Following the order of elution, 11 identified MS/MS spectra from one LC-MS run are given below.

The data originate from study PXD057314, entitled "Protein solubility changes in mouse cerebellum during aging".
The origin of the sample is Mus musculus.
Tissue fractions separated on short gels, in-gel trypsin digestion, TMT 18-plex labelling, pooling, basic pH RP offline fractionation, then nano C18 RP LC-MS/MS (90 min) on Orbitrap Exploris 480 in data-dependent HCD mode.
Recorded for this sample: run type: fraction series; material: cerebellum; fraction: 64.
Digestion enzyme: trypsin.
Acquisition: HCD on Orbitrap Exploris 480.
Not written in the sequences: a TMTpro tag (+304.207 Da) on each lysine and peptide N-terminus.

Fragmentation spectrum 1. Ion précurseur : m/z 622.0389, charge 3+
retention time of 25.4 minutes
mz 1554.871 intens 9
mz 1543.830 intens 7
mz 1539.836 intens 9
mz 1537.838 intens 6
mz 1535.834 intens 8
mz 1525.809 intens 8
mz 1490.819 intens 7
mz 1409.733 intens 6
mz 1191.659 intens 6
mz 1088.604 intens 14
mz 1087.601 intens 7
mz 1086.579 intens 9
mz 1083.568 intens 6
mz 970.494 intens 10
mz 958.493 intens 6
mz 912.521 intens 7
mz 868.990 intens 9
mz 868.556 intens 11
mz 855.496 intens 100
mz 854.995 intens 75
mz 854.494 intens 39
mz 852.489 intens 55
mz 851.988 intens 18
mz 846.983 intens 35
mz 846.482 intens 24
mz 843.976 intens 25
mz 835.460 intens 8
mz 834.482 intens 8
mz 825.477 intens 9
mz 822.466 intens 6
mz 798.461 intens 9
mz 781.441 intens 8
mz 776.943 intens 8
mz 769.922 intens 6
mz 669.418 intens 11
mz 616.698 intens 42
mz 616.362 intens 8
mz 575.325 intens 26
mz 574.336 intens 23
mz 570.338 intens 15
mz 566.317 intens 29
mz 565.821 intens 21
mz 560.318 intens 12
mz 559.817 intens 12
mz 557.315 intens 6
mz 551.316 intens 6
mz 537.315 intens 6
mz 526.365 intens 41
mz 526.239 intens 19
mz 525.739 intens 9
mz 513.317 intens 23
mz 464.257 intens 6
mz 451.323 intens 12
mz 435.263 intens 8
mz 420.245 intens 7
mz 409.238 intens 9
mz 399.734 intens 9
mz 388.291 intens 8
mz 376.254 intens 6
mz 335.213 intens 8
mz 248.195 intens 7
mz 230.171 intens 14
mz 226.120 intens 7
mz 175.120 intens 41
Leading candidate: AKEEERPQIR (confidence 0.90)
Molecular formula: C68[13C]14H140N20[15N]4O24 | Cleavages seen: 6 of 9 | Precursor neutral mass: 1863.095 Da
Ions assigned: 175.12 [y1] | 513.32 [y4] | 669.42 [y5] | 335.21 [y5^2+] | 798.46 [y6] | 399.73 [y6^2+] | 464.26 [y7^2+] | 376.25 [b1] | 781.44 [y6-17] | 616.36 [precursor-17^3+]

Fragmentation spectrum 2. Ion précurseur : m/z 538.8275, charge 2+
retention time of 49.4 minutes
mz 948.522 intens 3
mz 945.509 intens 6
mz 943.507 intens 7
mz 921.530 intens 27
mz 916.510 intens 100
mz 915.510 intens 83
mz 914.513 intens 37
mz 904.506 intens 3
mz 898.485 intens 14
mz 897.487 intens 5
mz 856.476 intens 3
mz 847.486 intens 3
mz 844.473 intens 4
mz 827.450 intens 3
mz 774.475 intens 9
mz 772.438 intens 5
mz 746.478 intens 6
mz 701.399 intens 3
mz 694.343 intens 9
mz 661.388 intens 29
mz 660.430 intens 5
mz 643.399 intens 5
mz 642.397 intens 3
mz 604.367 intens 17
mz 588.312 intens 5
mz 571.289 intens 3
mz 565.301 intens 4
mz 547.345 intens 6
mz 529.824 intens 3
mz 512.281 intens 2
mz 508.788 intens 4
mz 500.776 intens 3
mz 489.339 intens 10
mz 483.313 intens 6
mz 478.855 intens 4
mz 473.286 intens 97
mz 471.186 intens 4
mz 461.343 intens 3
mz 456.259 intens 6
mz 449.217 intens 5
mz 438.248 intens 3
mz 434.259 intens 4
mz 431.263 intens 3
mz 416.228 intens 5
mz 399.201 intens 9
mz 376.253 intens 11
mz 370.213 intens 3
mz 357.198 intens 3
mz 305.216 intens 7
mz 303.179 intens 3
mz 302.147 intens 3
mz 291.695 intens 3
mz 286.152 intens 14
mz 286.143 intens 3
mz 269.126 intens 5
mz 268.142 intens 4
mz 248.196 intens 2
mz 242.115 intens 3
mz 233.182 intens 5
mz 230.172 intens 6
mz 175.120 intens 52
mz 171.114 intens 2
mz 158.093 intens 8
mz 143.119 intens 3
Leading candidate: ALDGLQR (confidence 0.98)
Molecular formula: C40[13C]7H82N12[15N]2O14 | Cleavages seen: 6 of 6 | Precursor neutral mass: 1075.640 Da
Ions assigned: 175.12 [y1] | 303.18 [y2] | 473.29 [y4] | 588.31 [y5] | 701.40 [y6] | 376.25 [b1] | 489.34 [b2] | 604.37 [b3] | 661.39 [b4] | 774.48 [b5] | 158.09 [y1-17] | 286.15 [y2-17] | 456.26 [y4-17] | 571.29 [y5-17] | 461.34 [a2] | 746.48 [a5] | 529.82 [precursor-18^2+] | 286.14 [LDG internal] | 305.22 [cleaved tag]

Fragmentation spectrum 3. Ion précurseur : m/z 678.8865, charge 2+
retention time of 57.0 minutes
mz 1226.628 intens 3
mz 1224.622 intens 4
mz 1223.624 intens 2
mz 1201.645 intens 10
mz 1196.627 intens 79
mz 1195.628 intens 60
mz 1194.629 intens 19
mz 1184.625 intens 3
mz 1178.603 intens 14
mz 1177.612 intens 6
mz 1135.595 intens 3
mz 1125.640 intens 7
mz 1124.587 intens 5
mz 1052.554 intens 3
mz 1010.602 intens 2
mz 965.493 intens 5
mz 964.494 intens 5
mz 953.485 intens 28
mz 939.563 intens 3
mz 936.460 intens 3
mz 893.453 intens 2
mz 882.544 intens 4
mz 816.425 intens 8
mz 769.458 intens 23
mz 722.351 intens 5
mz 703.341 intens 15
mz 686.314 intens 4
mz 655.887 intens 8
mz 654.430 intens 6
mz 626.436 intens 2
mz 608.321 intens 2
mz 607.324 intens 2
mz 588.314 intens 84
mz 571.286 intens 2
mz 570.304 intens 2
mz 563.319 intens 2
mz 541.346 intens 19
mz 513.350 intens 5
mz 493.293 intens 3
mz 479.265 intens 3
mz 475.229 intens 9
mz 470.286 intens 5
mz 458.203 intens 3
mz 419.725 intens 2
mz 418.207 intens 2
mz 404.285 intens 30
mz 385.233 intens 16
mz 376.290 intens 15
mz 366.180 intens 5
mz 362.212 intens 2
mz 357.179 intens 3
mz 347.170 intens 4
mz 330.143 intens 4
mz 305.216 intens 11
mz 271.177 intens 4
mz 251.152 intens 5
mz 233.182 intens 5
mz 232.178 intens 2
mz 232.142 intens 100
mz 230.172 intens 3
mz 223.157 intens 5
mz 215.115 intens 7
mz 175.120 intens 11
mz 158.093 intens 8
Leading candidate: VHIDIGADGR (confidence 0.99)
Molecular formula: C52[13C]7H98N16[15N]2O18 | Cleavages seen: 9 of 9 | Precursor neutral mass: 1355.758 Da
Ions assigned: 175.12 [y1] | 232.14 [y2] | 347.17 [y3] | 418.21 [y4] | 475.23 [y5] | 588.31 [y6] | 703.34 [y7] | 816.43 [y8] | 953.49 [y9] | 404.29 [b1] | 541.35 [b2] | 654.43 [b3] | 769.46 [b4] | 882.54 [b5] | 939.56 [b6] | 470.29 [b6^2+] | 1010.60 [b7] | 1125.64 [b8] | 563.32 [b8^2+] | 158.09 [y1-17] | 215.12 [y2-17] | 330.14 [y3-17] | 458.20 [y5-17] | 570.30 [y6-18] | 571.29 [y6-17] | 686.31 [y7-17] | 936.46 [y9-17] | 376.29 [a1] | 513.35 [a2] | 626.44 [a3] | 223.16 [HI-28 internal] | 251.15 [HI internal] | 357.18 [DIGA internal] | 366.18 [HID internal] | 479.27 [HIDI internal] | 305.22 [cleaved tag]

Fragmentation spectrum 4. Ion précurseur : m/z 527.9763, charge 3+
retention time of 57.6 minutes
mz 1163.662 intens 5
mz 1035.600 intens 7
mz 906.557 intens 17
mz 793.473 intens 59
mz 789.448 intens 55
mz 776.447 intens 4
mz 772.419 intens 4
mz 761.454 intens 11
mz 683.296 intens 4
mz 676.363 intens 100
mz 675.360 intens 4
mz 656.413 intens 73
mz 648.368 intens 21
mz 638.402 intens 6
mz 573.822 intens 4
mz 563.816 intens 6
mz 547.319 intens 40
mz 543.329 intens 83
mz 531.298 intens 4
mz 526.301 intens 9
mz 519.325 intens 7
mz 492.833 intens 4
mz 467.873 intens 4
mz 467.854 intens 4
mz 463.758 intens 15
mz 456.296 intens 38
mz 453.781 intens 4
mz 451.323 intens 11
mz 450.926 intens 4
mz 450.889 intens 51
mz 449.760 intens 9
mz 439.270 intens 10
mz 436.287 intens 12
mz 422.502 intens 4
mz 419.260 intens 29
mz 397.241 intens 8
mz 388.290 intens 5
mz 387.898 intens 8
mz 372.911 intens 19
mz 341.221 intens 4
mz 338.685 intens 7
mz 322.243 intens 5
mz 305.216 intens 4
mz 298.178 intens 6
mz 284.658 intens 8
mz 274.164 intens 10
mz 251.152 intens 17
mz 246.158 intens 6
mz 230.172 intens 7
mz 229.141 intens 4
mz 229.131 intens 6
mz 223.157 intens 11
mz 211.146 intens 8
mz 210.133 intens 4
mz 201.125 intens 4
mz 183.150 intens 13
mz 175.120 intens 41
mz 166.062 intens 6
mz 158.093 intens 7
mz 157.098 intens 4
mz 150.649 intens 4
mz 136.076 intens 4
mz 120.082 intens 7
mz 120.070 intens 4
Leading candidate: NQEIHLSPIAR (confidence 0.99)
Molecular formula: C63[13C]7H117N19[15N]2O20 | Cleavages seen: 9 of 10 | Precursor neutral mass: 1580.907 Da
Ions assigned: 175.12 [y1] | 246.16 [y2] | 456.30 [y4] | 543.33 [y5] | 656.41 [y6] | 793.47 [y7] | 397.24 [y7^2+] | 906.56 [y8] | 453.78 [y8^2+] | 1035.60 [y9] | 1163.66 [y10] | 419.26 [b1] | 547.32 [b2] | 676.36 [b3] | 789.45 [b4] | 463.76 [b5^2+] | 563.82 [b7^2+] | 158.09 [y1-17] | 229.13 [y2-17] | 439.27 [y4-17] | 526.30 [y5-17] | 638.40 [y6-18] | 776.45 [y7-17] | 573.82 [y10-17^2+] | 772.42 [b4-17] | 519.33 [a2] | 648.37 [a3] | 761.45 [a4] | 183.15 [PI-28 internal] | 201.13 [LS internal] | 211.15 [PI internal] | 223.16 [IH-28 internal] | 251.15 [IH internal] | 298.18 [LSP internal] | 305.22 [cleaved tag]

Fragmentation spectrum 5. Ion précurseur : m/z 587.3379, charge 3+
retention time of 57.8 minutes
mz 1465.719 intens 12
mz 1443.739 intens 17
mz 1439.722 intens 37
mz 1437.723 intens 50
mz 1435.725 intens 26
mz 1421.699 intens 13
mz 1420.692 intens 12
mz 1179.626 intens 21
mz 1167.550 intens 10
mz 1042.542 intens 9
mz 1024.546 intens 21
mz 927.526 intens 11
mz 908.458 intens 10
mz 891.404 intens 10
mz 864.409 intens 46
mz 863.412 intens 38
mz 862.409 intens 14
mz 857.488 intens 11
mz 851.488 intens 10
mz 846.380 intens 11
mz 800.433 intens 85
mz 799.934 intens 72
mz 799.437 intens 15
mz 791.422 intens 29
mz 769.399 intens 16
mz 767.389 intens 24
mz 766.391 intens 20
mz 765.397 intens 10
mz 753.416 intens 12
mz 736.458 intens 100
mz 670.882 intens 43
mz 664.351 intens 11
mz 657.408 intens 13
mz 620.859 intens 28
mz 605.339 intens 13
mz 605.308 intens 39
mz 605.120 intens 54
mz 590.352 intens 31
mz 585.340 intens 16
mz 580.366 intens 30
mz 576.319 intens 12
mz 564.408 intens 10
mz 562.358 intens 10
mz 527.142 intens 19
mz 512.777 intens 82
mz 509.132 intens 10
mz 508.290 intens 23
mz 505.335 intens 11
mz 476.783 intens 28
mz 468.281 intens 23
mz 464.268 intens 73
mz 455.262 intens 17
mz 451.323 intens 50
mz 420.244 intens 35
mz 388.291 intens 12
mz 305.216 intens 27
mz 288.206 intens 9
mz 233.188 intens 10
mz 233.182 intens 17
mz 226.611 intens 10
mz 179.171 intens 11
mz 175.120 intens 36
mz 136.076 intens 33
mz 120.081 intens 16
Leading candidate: DLGYRDGVEK (confidence 0.99)
Molecular formula: C65[13C]14H128N16[15N]4O24 | Cleavages seen: 7 of 9 | Precursor neutral mass: 1758.992 Da
Ions assigned: 451.32 [y1] | 580.37 [y2] | 736.46 [y4] | 851.49 [y5] | 670.88 [y9^2+] | 420.24 [b1] | 590.35 [b3] | 753.42 [b4] | 455.26 [b5^2+] | 1024.55 [b6] | 512.78 [b6^2+] | 605.34 [y8-18^2+] | 505.34 [a2] | 562.36 [a3] | 136.08 [Imm-Y] | 305.22 [cleaved tag]

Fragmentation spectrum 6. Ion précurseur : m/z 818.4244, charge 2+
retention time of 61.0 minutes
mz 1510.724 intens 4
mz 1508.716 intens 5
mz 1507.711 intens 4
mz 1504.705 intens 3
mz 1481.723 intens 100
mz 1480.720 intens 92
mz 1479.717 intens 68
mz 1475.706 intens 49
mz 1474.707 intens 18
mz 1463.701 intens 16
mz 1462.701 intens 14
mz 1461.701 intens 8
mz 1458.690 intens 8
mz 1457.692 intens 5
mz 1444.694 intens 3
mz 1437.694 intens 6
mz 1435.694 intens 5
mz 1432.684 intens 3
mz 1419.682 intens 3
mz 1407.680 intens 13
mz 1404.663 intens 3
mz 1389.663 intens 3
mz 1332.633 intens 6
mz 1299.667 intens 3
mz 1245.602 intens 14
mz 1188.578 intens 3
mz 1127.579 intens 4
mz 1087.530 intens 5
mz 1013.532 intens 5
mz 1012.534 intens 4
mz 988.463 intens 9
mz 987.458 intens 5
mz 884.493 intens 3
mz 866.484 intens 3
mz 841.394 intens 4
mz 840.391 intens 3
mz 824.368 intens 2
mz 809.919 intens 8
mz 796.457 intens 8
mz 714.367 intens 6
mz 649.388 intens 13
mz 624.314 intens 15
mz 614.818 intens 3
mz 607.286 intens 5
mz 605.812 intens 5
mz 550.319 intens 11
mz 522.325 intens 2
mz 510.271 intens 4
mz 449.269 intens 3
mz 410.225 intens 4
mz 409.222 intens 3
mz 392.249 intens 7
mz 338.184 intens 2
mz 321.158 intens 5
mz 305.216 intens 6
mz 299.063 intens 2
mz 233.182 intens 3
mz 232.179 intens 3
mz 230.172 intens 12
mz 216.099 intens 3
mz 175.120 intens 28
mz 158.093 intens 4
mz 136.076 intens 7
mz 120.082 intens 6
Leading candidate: SGTVFSENTAYR (confidence 0.99)
Molecular formula: C65[13C]7H111N17[15N]2O24 | Cleavages seen: 10 of 11 | Precursor neutral mass: 1634.834 Da
Ions assigned: 175.12 [y1] | 338.18 [y2] | 409.22 [y3] | 510.27 [y4] | 624.31 [y5] | 840.39 [y7] | 987.46 [y8] | 392.25 [b1] | 449.27 [b2] | 550.32 [b3] | 649.39 [b4] | 796.46 [b5] | 1012.53 [b7] | 158.09 [y1-17] | 321.16 [y2-17] | 607.29 [y5-17] | 1444.69 [b11-17] | 522.33 [a3] | 120.08 [Imm-F] | 136.08 [Imm-Y] | 305.22 [cleaved tag]

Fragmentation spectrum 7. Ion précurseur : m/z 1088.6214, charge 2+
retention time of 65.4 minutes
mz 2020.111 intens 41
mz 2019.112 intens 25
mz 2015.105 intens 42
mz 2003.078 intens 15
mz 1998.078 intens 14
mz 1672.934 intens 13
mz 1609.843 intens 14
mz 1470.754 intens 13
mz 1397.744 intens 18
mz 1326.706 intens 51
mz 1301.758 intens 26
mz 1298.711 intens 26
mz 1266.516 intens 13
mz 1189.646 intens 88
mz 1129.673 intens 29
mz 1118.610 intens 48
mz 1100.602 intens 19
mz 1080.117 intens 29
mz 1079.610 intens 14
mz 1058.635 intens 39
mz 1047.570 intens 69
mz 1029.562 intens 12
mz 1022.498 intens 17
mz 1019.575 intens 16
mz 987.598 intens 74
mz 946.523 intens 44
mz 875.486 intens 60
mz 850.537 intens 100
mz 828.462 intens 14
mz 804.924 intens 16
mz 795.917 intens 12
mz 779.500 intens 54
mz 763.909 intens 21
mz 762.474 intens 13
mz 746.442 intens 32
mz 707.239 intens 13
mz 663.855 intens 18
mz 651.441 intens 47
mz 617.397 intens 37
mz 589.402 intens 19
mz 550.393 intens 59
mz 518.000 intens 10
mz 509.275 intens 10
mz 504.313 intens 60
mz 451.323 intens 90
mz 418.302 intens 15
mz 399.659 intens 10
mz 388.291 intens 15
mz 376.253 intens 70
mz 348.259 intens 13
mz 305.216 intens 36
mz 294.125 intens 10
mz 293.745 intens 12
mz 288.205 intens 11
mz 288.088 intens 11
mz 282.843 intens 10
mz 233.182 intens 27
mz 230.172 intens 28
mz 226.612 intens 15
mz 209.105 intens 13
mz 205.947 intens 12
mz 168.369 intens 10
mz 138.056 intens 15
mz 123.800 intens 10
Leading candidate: AQLEEATAAHAQTVK (confidence 0.99)
Molecular formula: C82[13C]14H160N22[15N]4O30 | Cleavages seen: 14 of 14 | Precursor neutral mass: 2175.228 Da
Ions assigned: 451.32 [y1] | 550.39 [y2] | 651.44 [y3] | 779.50 [y4] | 850.54 [y5] | 987.60 [y6] | 1058.64 [y7] | 1129.67 [y8] | 1301.76 [y10] | 1672.93 [y13] | 376.25 [b1] | 504.31 [b2] | 617.40 [b3] | 746.44 [b4] | 875.49 [b5] | 946.52 [b6] | 1047.57 [b7] | 1118.61 [b8] | 1189.65 [b9] | 1326.71 [b10] | 663.86 [b10^2+] | 1397.74 [b11] | 762.47 [y4-17] | 828.46 [y13-17^2+] | 1029.56 [b7-18] | 1100.60 [b8-18] | 804.92 [b13-18^2+] | 348.26 [a1] | 589.40 [a3] | 1019.58 [a7] | 1298.71 [a10] | 1079.61 [precursor-18^2+] | 1080.12 [precursor-17^2+] | 209.11 [AH internal] | 305.22 [cleaved tag]

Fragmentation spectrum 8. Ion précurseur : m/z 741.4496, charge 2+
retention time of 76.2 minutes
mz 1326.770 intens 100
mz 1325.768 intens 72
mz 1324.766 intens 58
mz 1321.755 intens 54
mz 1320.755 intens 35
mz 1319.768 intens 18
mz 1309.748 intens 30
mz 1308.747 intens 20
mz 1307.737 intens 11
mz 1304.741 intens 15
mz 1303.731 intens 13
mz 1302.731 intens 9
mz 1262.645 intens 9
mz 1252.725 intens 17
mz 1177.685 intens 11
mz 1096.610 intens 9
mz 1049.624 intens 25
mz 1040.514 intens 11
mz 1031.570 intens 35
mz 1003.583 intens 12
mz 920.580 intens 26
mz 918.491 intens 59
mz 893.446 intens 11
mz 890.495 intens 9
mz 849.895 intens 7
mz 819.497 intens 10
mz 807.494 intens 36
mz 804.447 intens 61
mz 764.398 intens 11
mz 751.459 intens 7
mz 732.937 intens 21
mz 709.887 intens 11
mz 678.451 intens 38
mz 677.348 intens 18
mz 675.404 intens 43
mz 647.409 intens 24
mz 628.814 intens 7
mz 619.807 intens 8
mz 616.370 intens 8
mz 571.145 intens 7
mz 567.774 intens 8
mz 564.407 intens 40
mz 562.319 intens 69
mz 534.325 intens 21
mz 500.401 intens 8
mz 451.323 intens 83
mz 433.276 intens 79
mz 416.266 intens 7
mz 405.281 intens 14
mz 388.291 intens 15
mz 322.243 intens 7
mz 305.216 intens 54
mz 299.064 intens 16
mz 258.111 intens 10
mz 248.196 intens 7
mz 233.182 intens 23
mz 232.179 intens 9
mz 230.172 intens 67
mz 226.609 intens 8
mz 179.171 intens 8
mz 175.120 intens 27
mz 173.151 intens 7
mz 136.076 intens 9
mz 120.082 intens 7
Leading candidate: QELENLK (confidence 0.99)
Molecular formula: C53[13C]14H114N12[15N]4O20 | Cleavages seen: 6 of 6 | Precursor neutral mass: 1480.885 Da
Ions assigned: 451.32 [y1] | 564.41 [y2] | 678.45 [y3] | 807.49 [y4] | 920.58 [y5] | 1049.62 [y6] | 433.28 [b1] | 562.32 [b2] | 675.40 [b3] | 804.45 [b4] | 918.49 [b5] | 1031.57 [b6] | 405.28 [a1] | 534.33 [a2] | 647.41 [a3] | 890.50 [a5] | 1003.58 [a6] | 732.94 [precursor-17^2+] | 305.22 [cleaved tag]

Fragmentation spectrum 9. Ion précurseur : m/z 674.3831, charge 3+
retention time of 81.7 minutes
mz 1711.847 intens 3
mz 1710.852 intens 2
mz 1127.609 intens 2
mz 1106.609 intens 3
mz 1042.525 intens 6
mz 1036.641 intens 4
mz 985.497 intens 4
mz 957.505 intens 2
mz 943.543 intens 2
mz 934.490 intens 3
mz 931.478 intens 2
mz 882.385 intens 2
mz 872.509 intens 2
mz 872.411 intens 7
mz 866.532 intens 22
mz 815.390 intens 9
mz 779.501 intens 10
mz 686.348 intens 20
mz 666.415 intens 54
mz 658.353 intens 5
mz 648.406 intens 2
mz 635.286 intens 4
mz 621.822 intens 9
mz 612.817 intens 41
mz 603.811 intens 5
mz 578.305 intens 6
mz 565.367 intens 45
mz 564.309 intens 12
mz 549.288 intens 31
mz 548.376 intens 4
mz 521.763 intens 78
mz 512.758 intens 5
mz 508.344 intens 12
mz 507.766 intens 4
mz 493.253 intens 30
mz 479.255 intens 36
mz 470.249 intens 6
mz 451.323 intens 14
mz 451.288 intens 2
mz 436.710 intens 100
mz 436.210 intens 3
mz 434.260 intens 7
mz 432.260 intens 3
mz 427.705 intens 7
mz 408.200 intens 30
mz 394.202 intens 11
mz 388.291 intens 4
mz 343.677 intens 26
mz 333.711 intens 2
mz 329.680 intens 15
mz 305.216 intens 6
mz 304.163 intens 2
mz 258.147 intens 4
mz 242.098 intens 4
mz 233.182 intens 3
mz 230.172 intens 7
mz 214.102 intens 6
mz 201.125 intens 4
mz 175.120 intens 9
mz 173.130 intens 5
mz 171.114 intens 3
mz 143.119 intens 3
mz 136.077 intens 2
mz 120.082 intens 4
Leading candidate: EDHEGLGISITGGK (confidence 0.99)
Molecular formula: C75[13C]14H147N19[15N]4O29 | Cleavages seen: 13 of 13 | Precursor neutral mass: 2020.127 Da
Ions assigned: 451.32 [y1] | 508.34 [y2] | 565.37 [y3] | 666.42 [y4] | 333.71 [y4^2+] | 779.50 [y5] | 866.53 [y6] | 1036.64 [y8] | 434.26 [b1] | 549.29 [b2] | 686.35 [b3] | 343.68 [b3^2+] | 815.39 [b4] | 408.20 [b4^2+] | 872.41 [b5] | 436.71 [b5^2+] | 985.50 [b6] | 493.25 [b6^2+] | 1042.53 [b7] | 521.76 [b7^2+] | 578.31 [b8^2+] | 621.82 [b9^2+] | 648.41 [y4-18] | 427.71 [b5-18^2+] | 512.76 [b7-18^2+] | 612.82 [b9-18^2+] | 658.35 [a3] | 957.51 [a6] | 143.12 [GL-28 internal] | 171.11 [GL internal] | 173.13 [IS-28 internal] | 201.13 [IS internal] | 258.15 [GIS internal] | 305.22 [cleaved tag]

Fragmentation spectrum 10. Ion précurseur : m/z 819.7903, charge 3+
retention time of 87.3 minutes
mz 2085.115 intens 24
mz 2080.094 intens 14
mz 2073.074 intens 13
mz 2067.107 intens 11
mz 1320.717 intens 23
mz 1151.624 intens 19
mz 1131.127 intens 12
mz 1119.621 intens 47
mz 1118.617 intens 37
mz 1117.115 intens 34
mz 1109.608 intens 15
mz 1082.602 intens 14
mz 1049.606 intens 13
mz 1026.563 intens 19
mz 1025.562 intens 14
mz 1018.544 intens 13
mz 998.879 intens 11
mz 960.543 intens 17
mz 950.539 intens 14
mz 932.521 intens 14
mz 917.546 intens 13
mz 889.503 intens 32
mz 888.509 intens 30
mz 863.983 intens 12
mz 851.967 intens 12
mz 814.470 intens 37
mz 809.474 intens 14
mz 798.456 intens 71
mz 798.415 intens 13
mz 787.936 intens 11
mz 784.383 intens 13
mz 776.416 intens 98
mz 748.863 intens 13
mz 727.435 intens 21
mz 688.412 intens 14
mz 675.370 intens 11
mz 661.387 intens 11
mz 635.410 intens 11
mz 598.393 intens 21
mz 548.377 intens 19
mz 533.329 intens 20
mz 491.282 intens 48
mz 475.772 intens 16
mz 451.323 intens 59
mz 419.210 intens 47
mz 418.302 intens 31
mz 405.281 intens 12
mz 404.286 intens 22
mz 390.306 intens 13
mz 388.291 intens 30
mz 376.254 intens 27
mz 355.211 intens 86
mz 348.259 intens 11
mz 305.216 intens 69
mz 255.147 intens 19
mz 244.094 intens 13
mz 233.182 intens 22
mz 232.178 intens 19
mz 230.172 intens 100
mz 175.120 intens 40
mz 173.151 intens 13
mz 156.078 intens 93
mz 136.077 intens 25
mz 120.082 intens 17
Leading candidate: ADTM[+15.9949]TLEEKSEFK (confidence 0.99)
Molecular formula: C89[13C]21H180N18[15N]6O35S | Cleavages seen: 8 of 12 | Precursor neutral mass: 2456.349 Da
Ions assigned: 451.32 [y1] | 598.39 [y2] | 727.44 [y3] | 814.47 [y4] | 688.41 [y6^2+] | 809.47 [y8^2+] | 376.25 [b1] | 491.28 [b2] | 675.37 [b4-64] | 776.42 [b5-64] | 889.50 [b6-64] | 1018.54 [b7-64] | 348.26 [a1] | 798.46 [precursor-64^3+] | 120.08 [Imm-F] | 305.22 [cleaved tag]

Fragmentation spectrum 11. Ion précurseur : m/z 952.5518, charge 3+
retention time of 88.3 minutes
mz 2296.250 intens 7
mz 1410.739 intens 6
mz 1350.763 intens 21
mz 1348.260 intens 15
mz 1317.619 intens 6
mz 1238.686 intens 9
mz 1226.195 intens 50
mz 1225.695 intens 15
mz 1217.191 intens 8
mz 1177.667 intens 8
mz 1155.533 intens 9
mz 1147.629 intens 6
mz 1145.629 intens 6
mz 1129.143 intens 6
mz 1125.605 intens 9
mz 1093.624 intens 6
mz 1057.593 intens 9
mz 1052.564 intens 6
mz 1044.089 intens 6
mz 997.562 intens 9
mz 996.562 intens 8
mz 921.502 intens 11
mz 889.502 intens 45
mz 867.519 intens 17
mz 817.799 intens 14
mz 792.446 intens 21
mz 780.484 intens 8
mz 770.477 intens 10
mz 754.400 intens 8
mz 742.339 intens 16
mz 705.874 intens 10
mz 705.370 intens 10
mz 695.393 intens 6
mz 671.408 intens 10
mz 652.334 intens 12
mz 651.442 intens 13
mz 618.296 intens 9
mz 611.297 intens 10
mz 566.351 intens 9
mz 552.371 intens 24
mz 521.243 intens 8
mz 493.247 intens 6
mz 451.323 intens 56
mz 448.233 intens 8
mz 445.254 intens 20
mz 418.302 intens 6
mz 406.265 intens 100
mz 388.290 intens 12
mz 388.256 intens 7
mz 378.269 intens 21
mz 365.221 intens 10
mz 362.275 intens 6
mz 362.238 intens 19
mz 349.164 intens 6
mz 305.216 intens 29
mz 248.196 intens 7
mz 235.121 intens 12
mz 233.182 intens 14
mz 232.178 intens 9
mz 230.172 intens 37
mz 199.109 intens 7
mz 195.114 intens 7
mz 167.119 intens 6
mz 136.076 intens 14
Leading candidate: TPPAVATDQKLEESEVTK (confidence 0.99)
Molecular formula: C107[13C]21H214N24[15N]6O41 | Cleavages seen: 12 of 17 | Precursor neutral mass: 2854.634 Da
Ions assigned: 451.32 [y1] | 552.37 [y2] | 651.44 [y3] | 780.48 [y4] | 867.52 [y5] | 996.56 [y6] | 1125.61 [y7] | 1238.69 [y8] | 1225.70 [y17^2+] | 406.27 [b1] | 671.41 [b4] | 770.48 [b5] | 1057.59 [b8] | 1217.19 [y17-17^2+] | 378.27 [a1] | 365.22 [PPAV internal] | 305.22 [cleaved tag] | 997.56 [y6 M+1]